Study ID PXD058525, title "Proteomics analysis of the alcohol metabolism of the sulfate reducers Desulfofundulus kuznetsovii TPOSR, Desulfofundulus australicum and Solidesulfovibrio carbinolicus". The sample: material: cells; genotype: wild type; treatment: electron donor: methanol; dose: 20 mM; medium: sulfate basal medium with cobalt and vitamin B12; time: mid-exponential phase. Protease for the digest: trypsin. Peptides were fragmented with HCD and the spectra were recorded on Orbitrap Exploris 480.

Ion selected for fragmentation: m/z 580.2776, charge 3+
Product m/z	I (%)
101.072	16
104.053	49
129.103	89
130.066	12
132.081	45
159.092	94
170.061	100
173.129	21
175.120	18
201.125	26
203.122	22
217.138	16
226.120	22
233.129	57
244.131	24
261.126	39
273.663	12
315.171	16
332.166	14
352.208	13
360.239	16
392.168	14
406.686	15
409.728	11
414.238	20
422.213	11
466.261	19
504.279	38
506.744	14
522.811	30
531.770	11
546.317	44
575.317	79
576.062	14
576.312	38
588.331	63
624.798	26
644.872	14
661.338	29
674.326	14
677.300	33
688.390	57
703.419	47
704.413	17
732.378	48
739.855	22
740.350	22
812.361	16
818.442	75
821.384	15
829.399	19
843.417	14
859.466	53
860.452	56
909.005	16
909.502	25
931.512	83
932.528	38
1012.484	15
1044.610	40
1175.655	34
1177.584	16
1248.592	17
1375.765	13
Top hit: PYMVADMAQADWGRK
Estimated probability: 99%
PTMs: none
Molecular formula: C76H115N21O22S2
Theoretical neutral mass: 1737.7967 Da
Precursor mass error: +8.2 ppm
Share of listed intensity explained: 37%
Measured neutral mass: 1737.811 Da
Order not shown by the fragments: A5-D6, M7-A8, G13-K15
Fragment assignments: 101.072 (imm. Q), 104.053 (imm. M), 129.103 (y1-18), 159.092 (imm. W), 233.129 (a2), 261.126 (b2), 273.663 (y4^2), 360.239 (y3), 392.168 (b3), 422.213 (y7-17^2), 531.770 (y9^2), 546.317 (y4), 624.798 (y11^2), 661.338 (y5), 674.326 (y12^2), 677.300 (b6), 732.378 (y6), 739.855 (y13^2), 740.350 (y13^2 iso1), 821.384 (y14^2), 843.417 (y7-17), 860.452 (y7), 1248.592 (y11)